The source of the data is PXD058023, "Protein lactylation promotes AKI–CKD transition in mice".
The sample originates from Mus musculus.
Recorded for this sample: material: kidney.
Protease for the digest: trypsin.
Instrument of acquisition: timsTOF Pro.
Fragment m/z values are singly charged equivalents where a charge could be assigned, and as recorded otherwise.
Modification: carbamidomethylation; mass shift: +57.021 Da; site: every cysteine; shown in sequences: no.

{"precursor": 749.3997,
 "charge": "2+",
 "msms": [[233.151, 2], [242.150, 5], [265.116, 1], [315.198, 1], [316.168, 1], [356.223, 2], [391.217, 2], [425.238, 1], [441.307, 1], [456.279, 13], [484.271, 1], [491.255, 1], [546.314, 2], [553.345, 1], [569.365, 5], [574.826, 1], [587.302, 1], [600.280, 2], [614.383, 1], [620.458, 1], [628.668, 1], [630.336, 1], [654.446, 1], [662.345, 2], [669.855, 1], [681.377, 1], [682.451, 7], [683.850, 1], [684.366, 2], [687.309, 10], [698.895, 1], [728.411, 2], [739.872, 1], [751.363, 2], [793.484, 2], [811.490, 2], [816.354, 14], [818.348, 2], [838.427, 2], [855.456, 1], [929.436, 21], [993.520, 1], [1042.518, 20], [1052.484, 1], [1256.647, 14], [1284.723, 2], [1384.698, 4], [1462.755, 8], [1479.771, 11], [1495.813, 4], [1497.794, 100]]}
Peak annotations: 600.280 is y4+ | 687.309 is y5+ | 816.354 is y6+ | 929.436 is y7+ | 1042.518 is y8+ | 1256.647 is y9+ | 1384.698 is y10+ | 242.150 is b2+ | 456.279 is b3+ | 569.365 is b4+ | 682.451 is b5+ | 811.490 is b6+ | 662.345 is b10++ | 683.850 is y10-H2O++ | 793.484 is b6-H2O+ | 1497.794 is parent+ | 441.307 is int(K(+86.04)LL)
Match: LQK(+86.04)LLESDYFR (confidence 0.90)
Modifications: hydroxyisobutyrylation on K3; Chemical formula: C69H108N16O21; Precursor error: -1.8 ppm; Backbone bonds with an ion: 8 of 10; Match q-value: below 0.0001; Neutral mass: 1496.785 Da